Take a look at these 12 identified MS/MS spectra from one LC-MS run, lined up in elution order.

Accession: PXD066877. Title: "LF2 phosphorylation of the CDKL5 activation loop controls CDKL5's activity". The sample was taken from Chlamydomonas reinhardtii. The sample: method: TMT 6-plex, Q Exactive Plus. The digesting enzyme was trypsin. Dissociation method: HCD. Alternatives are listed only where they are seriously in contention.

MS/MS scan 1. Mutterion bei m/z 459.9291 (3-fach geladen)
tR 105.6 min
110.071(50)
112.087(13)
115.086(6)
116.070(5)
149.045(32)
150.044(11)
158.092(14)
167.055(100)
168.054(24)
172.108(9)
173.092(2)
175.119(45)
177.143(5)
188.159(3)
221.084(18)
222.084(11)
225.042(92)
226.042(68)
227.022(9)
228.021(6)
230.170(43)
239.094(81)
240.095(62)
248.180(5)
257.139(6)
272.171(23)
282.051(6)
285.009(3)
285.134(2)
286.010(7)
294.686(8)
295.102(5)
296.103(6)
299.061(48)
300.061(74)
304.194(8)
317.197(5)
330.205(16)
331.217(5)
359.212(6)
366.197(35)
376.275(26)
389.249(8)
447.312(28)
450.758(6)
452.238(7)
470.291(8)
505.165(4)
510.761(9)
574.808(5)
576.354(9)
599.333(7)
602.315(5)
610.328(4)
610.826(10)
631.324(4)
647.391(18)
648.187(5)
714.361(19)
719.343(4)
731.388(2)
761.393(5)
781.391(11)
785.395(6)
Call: [TMT6plex]-TREDAEAK[TMT6plex]
Chance of being right: 0.90
Bonds covered: 5 of 7
Ion assignments: y1 at 376.275, y2 at 447.312, y3 at 576.354, y4 at 647.391, b1 at 331.217, b4 at 731.388, b4++ at 366.197, b2-NH3 at 470.291, b3-NH3 at 599.333, b4-NH3 at 714.361, b5-NH3 at 785.395, immonium R-NH3 at 112.087, whole tag at 230.170

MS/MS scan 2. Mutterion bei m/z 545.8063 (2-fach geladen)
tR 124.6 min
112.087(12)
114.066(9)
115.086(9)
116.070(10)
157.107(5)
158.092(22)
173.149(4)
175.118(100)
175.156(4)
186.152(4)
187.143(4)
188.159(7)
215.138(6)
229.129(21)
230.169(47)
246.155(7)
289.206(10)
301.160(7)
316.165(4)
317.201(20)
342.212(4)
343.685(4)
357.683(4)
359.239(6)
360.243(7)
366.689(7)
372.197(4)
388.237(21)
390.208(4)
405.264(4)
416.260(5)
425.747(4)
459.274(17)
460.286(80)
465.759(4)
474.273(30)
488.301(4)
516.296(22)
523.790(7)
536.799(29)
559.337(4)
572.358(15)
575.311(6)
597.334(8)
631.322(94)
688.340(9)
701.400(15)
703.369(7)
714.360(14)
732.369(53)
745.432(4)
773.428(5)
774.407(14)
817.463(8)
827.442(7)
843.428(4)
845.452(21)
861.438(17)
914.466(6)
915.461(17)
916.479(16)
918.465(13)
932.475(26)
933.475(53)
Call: [TMT6plex]-SAQDTLAR
Chance of being right: 0.99
Bonds covered: 7 of 7
Ion assignments: y1 at 175.118, y2 at 246.155, y3 at 359.239, y4 at 460.286, y5 at 575.311, y6 at 703.369, y7 at 774.407, b1 at 317.201, b2 at 388.237, b3 at 516.296, b4 at 631.322, b5 at 732.369, b6 at 845.452, y1-H2O at 157.107, y1-NH3 at 158.092, y2-NH3 at 229.129, y3-NH3 at 342.212, b5-H2O at 714.360, b6-H2O at 827.442, a1 at 289.206, a2 at 360.243, a3 at 488.301, a6 at 817.463, precursor-H2O++ at 536.799, internal TL-CO at 187.143, internal TL at 215.138, immonium R-NH3 at 112.087, whole tag at 230.169

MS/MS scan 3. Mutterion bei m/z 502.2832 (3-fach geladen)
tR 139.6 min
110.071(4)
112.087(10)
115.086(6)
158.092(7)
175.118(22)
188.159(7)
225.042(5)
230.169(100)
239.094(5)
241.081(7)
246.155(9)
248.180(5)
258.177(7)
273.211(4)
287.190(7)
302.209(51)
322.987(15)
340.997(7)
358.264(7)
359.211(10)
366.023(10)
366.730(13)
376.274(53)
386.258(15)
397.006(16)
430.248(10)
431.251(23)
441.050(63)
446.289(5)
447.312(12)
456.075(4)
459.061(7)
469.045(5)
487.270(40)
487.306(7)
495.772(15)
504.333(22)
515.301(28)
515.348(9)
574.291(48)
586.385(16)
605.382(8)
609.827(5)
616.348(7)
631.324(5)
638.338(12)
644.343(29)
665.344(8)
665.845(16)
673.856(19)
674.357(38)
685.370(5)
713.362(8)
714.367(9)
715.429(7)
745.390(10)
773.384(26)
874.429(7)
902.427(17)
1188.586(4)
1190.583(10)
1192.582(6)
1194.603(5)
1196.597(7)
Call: [TMT6plex]-GVEEEEARK[TMT6plex]
Chance of being right: 0.99
Bonds covered: 7 of 8
Ion assignments: y1 at 376.274, y3++ at 302.209, y4++ at 366.730, y5++ at 431.251, y6++ at 495.772, y8++ at 609.827, b1 at 287.190, b2 at 386.258, b3 at 515.301, b4 at 644.343, b5 at 773.384, b6 at 902.427, y2-NH3 at 515.348, y2-NH3++ at 258.177, y3-NH3 at 586.385, y4-NH3 at 715.429, a2 at 358.264, a3 at 487.306, a4 at 616.348, a5 at 745.390, a6 at 874.429, immonium R-NH3 at 112.087, whole tag at 230.169

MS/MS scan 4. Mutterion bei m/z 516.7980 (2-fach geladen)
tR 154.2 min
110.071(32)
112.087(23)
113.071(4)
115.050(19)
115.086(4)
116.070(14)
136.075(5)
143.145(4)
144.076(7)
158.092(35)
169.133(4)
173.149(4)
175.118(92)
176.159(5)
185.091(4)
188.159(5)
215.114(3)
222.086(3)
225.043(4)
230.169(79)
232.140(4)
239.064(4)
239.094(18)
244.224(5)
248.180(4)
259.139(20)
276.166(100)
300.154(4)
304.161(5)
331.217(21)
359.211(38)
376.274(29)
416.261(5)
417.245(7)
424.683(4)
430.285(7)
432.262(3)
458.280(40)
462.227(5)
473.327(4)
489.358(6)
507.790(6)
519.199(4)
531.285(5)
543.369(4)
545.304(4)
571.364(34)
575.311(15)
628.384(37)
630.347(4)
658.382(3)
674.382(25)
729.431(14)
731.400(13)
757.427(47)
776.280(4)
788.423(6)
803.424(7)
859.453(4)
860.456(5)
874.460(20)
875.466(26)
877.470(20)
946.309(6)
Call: [TMT6plex]-EVLGETR
Chance of being right: 0.98
Bonds covered: 6 of 6
Ion assignments: y1 at 175.118, y2 at 276.166, y4 at 462.227, y5 at 575.311, y6 at 674.382, b1 at 359.211, b2 at 458.280, b3 at 571.364, b4 at 628.384, b5 at 757.427, y1-NH3 at 158.092, y2-NH3 at 259.139, a1 at 331.217, a2 at 430.285, a3 at 543.369, a5 at 729.431, precursor-H2O++ at 507.790, internal LGE at 300.154, immonium R-NH3 at 112.087, whole tag at 230.169

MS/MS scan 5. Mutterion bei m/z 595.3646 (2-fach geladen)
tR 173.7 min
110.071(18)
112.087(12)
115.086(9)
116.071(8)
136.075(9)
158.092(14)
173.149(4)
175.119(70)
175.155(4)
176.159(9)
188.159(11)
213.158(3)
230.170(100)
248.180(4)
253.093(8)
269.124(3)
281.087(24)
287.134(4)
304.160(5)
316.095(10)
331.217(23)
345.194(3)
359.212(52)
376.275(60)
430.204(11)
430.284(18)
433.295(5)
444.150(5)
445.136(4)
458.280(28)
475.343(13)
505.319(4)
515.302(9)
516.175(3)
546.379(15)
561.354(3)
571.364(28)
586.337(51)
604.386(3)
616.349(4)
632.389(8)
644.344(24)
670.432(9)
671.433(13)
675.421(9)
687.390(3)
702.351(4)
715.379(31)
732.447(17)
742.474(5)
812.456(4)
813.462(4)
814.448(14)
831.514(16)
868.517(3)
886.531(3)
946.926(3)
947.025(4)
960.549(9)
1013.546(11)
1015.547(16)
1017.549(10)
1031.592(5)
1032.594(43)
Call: [TMT6plex]-EVGEAVK[TMT6plex]
Chance of being right: 0.99
Bonds covered: 6 of 6
Ion assignments: y1 at 376.275, y2 at 475.343, y3 at 546.379, y4 at 675.421, y5 at 732.447, y6 at 831.514, b1 at 359.212, b2 at 458.280, b3 at 515.302, b4 at 644.344, b5 at 715.379, b6 at 814.448, a1 at 331.217, a2 at 430.284, a4 at 616.349, a5 at 687.390, whole tag at 230.170

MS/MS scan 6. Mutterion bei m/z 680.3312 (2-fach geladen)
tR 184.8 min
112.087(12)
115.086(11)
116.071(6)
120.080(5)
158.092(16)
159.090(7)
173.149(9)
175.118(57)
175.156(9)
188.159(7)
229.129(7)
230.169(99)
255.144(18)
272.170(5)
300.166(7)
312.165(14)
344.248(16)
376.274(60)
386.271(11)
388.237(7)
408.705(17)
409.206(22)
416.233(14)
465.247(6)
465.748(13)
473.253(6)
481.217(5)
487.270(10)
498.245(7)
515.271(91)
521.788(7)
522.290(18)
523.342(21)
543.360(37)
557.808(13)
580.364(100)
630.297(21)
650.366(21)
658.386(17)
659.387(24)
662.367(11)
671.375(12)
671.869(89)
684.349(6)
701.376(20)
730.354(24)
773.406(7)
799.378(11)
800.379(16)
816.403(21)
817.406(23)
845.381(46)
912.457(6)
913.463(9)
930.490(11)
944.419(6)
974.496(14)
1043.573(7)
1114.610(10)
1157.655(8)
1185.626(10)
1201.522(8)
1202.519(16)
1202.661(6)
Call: [TMT6plex]-GEAAGDDWGPR
Chance of being right: 0.99
Bonds covered: 6 of 10
Ion assignments: y1 at 175.118, y2 at 272.170, y4 at 515.271, y5 at 630.297, y9 at 944.419, b2 at 416.233, b3 at 487.270, b6 at 730.354, b7 at 845.381, y1-NH3 at 158.092, y2-NH3 at 255.144, y3-NH3 at 312.165, y4-NH3 at 498.245, a2 at 388.237, immonium R-NH3 at 112.087, immonium W at 159.090, whole tag at 230.169
Apparently also in the isolation window: [TMT6plex]-RAEDDLLAAR, 2+, precursor 679.88. Ions: y5 at 543.360, y6 at 658.386, b4 at 701.376, b5 at 816.403

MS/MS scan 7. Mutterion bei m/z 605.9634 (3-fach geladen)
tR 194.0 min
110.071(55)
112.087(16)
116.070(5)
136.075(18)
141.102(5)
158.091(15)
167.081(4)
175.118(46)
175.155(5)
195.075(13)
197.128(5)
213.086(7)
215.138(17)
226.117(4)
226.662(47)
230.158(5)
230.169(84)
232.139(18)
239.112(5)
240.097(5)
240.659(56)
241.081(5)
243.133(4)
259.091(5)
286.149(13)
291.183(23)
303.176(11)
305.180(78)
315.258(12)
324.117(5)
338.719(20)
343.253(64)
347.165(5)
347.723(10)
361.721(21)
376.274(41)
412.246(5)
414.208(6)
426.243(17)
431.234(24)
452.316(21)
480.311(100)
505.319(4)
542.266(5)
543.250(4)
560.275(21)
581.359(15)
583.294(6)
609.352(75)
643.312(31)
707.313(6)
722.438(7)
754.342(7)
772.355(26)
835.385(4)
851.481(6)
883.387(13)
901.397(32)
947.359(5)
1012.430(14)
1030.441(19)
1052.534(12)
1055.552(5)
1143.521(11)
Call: [TMT6plex]-LHELEEEM[Oxidation]EQQR
Chance of being right: 0.99
Bonds covered: 10 of 11
Ion assignments: y1 at 175.118, y2 at 303.176, y3 at 431.234, y4 at 560.275, y5 at 707.313, b1 at 343.253, b2 at 480.311, b2++ at 240.659, b3 at 609.352, b3++ at 305.180, b4 at 722.438, b4++ at 361.721, b5 at 851.481, b5++ at 426.243, y1-NH3 at 158.091, y2-NH3 at 286.149, y3-NH3 at 414.208, y4-H2O at 542.266, y4-NH3 at 543.250, y5-CH4SO at 643.312, y6-CH4SO at 772.355, y7-CH4SO at 901.397, y8-CH4SO at 1030.441, y9-CH4SO at 1143.521, a1 at 315.258, a2 at 452.316, a3 at 581.359, internal EL-CO at 215.138, internal EE-H2O at 241.081, internal EL at 243.133, internal EE at 259.091, immonium H at 110.071, immonium R-NH3 at 112.087, whole tag at 230.169

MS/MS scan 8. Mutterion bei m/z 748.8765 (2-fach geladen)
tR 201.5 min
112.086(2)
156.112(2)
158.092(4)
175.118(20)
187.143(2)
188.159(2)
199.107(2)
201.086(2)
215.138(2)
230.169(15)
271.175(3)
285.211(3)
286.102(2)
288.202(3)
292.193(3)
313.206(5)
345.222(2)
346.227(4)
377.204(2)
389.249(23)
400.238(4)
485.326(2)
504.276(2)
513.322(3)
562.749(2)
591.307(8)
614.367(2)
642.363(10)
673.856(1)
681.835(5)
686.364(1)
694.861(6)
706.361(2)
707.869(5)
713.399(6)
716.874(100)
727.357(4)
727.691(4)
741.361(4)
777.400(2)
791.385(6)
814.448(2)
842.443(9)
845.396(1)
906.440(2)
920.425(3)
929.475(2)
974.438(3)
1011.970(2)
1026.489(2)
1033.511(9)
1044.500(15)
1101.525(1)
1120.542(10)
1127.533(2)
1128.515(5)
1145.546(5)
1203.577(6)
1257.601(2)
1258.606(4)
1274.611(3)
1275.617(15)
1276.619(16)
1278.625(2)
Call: [TMT6plex]-M[Oxidation]SLEAESDTLR
Chance of being right: 0.99
Bonds covered: 10 of 10
Ion assignments: y1 at 175.118, y2 at 288.202, y3 at 389.249, y4 at 504.276, y5 at 591.307, y7 at 791.385, y8 at 920.425, y9 at 1033.511, y10 at 1120.542, b1 at 377.204, b4 at 706.361, b5 at 777.400, b6 at 906.440, y1-NH3 at 158.092, y2-NH3 at 271.175, b2-CH4SO at 400.238, b3-CH4SO at 513.322, b4-CH4SO at 642.363, b5-CH4SO at 713.399, b6-CH4SO at 842.443, b7-CH4SO at 929.475, b8-CH4SO at 1044.500, b9-CH4SO at 1145.546, precursor-CH4SO++ at 716.874, immonium R-NH3 at 112.086, whole tag at 230.169

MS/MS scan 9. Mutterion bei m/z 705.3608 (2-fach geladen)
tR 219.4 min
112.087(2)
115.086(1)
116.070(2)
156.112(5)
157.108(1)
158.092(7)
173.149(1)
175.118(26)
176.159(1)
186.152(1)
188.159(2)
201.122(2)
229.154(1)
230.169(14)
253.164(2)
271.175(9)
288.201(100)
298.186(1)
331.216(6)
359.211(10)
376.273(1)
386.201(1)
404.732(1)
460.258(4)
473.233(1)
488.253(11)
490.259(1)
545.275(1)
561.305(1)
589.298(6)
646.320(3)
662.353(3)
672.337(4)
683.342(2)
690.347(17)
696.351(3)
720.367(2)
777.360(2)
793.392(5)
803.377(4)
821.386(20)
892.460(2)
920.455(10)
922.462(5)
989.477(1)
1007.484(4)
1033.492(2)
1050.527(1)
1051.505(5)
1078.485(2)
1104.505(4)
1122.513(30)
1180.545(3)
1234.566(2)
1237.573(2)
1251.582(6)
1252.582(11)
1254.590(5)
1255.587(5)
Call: [TMT6plex]-EETTMVSDLR
Chance of being right: 0.99
Bonds covered: 9 of 9
Ion assignments: y1 at 175.118, y2 at 288.201, y4 at 490.259, y6 at 720.367, y8 at 922.462, y9 at 1051.505, b1 at 359.211, b2 at 488.253, b3 at 589.298, b4 at 690.347, b5 at 821.386, b6 at 920.455, b7 at 1007.484, b8 at 1122.513, y1-H2O at 157.108, y1-NH3 at 158.092, y2-NH3 at 271.175, y3-NH3 at 386.201, y4-NH3 at 473.233, y9-H2O at 1033.492, b4-H2O at 672.337, b5-H2O at 803.377, b7-H2O at 989.477, b8-H2O at 1104.505, a1 at 331.216, a2 at 460.258, a3 at 561.305, a4 at 662.353, a5 at 793.392, a6 at 892.460, precursor-H2O++ at 696.351, immonium R-NH3 at 112.087, whole tag at 230.169

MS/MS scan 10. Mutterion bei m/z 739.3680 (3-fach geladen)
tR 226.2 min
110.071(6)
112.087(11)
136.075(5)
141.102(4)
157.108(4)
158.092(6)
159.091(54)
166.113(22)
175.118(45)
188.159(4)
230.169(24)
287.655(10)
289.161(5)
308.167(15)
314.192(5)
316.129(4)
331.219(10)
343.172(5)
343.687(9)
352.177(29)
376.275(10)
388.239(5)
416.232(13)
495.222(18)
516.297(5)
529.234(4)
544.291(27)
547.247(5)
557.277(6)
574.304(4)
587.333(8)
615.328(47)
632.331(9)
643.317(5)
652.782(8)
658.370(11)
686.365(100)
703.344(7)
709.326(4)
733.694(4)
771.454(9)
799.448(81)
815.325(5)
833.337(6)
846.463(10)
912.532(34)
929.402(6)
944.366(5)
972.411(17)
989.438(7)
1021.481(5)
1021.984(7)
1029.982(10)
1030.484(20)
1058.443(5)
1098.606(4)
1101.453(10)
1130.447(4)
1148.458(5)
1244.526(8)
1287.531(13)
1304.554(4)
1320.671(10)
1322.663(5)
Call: [TMT6plex]-GEQAALIWEGNDENERR
Chance of being right: 0.99
Bonds covered: 12 of 16
Ion assignments: y1 at 175.118, y2 at 331.219, y2++ at 166.113, y4 at 574.304, y4++ at 287.655, y5 at 703.344, y5++ at 352.177, y8 at 989.438, y8++ at 495.222, y10 at 1304.554, y10++ at 652.782, y11++ at 709.326, b2 at 416.232, b3 at 544.291, b4 at 615.328, b5 at 686.365, b6 at 799.448, b7 at 912.532, b8 at 1098.606, b16++ at 1021.481, y1-H2O at 157.108, y1-NH3 at 158.092, y2-NH3 at 314.192, y4-NH3 at 557.277, y5-H2O++ at 343.172, y8-NH3 at 972.411, y9-NH3 at 1101.453, y10-NH3 at 1287.531, a2 at 388.239, a3 at 516.297, a4 at 587.333, a5 at 658.370, a6 at 771.454, precursor-NH3+++ at 733.694, internal WE at 316.129, internal ENER at 529.234, immonium R-NH3 at 112.087, immonium W at 159.091, whole tag at 230.169, b16++ 13C at 1021.984

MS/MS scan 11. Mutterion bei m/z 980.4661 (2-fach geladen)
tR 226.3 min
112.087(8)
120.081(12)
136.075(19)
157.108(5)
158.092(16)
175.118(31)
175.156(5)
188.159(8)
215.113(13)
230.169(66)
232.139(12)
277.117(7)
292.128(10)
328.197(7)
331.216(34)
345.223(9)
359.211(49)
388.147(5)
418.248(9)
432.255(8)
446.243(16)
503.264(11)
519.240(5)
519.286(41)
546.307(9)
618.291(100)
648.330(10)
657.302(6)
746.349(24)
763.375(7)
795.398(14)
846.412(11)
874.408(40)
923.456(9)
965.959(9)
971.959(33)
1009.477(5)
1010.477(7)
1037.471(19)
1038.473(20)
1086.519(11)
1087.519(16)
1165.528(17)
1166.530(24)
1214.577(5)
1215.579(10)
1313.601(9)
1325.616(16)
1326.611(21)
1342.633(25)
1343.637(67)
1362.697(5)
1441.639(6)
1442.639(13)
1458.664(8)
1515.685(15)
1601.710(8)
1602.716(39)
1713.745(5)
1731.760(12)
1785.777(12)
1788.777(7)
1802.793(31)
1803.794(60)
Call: [TMT6plex]-ESGDQQYQFESSLGR
Chance of being right: 0.99
Bonds covered: 14 of 14
Ion assignments: y1 at 175.118, y2 at 232.139, y3 at 345.223, y4 at 432.255, y5 at 519.286, y6 at 648.330, y7 at 795.398, y8 at 923.456, y9 at 1086.519, y10 at 1214.577, y11 at 1342.633, y14 at 1601.710, b1 at 359.211, b2 at 446.243, b3 at 503.264, b4 at 618.291, b5 at 746.349, b6 at 874.408, b7 at 1037.471, b8 at 1165.528, b10 at 1441.639, y1-H2O at 157.108, y1-NH3 at 158.092, y2-NH3 at 215.113, y3-NH3 at 328.197, y11-NH3 at 1325.616, a1 at 331.216, a2 at 418.248, a6 at 846.412, a7 at 1009.477, internal FE at 277.117, internal QY at 292.128, internal SGDQ at 388.147, immonium R-NH3 at 112.087, immonium F at 120.081, immonium Y at 136.075, whole tag at 230.169, b7 13C at 1038.473, b8 13C at 1166.530, y11-NH3 13C at 1326.611

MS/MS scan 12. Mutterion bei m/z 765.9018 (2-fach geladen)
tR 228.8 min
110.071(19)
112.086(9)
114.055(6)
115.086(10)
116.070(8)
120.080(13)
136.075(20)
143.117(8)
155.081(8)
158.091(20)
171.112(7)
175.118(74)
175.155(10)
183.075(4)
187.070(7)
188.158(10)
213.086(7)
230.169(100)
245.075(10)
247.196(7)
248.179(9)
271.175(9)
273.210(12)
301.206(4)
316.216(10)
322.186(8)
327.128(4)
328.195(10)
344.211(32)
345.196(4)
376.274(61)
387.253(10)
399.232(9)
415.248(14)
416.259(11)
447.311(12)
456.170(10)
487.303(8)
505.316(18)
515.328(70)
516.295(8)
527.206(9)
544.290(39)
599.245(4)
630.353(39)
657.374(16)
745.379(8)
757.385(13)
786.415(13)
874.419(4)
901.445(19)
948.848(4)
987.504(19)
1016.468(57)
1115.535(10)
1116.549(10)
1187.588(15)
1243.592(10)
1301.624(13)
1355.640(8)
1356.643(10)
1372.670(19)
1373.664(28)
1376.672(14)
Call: [TMT6plex]-NAELEDDVAGLR
Chance of being right: 0.99
Bonds covered: 10 of 11
Ion assignments: y1 at 175.118, y4 at 416.259, y5 at 515.328, y6 at 630.353, y7 at 745.379, y8 at 874.419, y9 at 987.504, y10 at 1116.549, y11 at 1187.588, b1 at 344.211, b2 at 415.248, b3 at 544.290, b4 at 657.374, b5 at 786.415, b6 at 901.445, b7 at 1016.468, b8 at 1115.535, b10 at 1243.592, y1-NH3 at 158.091, y2-NH3 at 271.175, y3-NH3 at 328.195, y4-NH3 at 399.232, a1 at 316.216, a2 at 387.253, a3 at 516.295, precursor-NH3++ at 757.385, internal VA-CO at 143.117, internal VA at 171.112, internal ED at 245.075, immonium R-NH3 at 112.086, whole tag at 230.169